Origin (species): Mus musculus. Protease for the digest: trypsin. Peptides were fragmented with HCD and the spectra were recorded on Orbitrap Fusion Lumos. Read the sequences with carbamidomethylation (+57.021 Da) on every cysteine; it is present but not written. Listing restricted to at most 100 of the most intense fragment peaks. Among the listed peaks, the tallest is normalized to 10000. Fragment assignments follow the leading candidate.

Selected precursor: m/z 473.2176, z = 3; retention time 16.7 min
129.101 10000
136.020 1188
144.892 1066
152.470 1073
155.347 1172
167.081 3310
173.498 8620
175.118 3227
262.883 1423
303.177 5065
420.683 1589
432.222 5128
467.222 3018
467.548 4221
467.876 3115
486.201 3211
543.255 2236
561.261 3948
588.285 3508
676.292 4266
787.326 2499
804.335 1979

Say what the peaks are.
175.118 (y1+), 303.177 (y2+), 432.222 (y3+), 561.261 (y4+), 676.292 (y5+), 588.285 (y9++), 486.201 (b4+), 543.255 (y4-H2O+), 787.326 (y6-NH3+), 420.683 (b7-NH3++)

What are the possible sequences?
  (-17.03)-QMKDKQDEEQR (confidence 99%)

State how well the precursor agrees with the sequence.
theoretical_mz=473.2174; error=+0.4 ppm.